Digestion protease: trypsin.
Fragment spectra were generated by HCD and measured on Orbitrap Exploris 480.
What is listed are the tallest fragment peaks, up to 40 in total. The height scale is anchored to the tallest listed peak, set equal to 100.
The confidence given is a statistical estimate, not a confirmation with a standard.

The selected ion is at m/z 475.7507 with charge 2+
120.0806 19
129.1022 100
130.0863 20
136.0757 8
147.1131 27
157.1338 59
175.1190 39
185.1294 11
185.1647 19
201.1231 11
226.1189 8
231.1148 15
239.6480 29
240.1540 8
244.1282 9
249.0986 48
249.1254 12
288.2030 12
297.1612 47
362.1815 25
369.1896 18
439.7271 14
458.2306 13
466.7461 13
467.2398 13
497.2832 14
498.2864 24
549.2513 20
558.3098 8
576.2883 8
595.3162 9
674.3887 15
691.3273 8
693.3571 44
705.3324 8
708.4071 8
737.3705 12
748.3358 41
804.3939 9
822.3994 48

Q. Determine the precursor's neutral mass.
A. In daltons, 949.487, from (m/z − 1.00728) × 2.

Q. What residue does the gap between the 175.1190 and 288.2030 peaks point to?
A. The observed gap, 113.0840, agrees with the residue mass of leucine or isoleucine (L/I), 113.0841.

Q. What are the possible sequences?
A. KEFEELR (95%)

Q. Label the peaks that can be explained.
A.
120.08,imm(F)
175.12,y1
288.20,y2
466.75,p-H2O^2
467.24,p-NH3^2
693.36,y5
804.39,y6-H2O
822.40,y6

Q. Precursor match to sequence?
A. The m/z calculates to 475.7507, so the error is -0.1 ppm.

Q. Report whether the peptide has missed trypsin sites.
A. Uncut after K1; total 1.

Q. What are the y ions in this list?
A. y1, y2, y5 and y6.